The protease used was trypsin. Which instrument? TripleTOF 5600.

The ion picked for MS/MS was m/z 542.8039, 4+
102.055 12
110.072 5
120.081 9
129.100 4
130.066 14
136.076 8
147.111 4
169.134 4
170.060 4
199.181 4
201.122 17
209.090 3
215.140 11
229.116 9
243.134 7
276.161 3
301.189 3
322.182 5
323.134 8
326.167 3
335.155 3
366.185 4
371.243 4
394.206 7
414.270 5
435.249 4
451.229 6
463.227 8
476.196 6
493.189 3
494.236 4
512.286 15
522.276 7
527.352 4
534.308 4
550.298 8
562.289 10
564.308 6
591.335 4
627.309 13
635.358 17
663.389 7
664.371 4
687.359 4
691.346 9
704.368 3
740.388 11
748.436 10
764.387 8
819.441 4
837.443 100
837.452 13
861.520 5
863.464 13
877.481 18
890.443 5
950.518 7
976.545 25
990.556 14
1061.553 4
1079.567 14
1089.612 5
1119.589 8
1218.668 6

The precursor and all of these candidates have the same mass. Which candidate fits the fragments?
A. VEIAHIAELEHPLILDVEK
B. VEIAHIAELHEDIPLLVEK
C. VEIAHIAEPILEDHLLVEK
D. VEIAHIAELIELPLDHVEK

D, which is VEIAHIAELIELPLDHVEK. Count the b and y ions that match: 7 for A, 7 for B, 6 for C and 15 for D.

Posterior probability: 99%
Peak identities:
y1: 147.111
y2: 276.161
y4: 512.286
y5: 627.309
y6: 740.388
y7: 837.443
y8: 950.518
y9: 1079.567
b2: 229.116
b5: 550.298
b6: 663.389
b8: 863.464
b9: 976.545
b10: 1089.612
b11: 1218.668
y1-H2O: 129.100
y2-NH3(2+): 130.066
y7-H2O: 819.441
y9-H2O: 1061.553
a2: 201.122
int EI-CO: 215.140
int EI: 243.134
int EIAH: 451.229
int PLDH: 463.227
imm. E: 102.055
imm. H: 110.072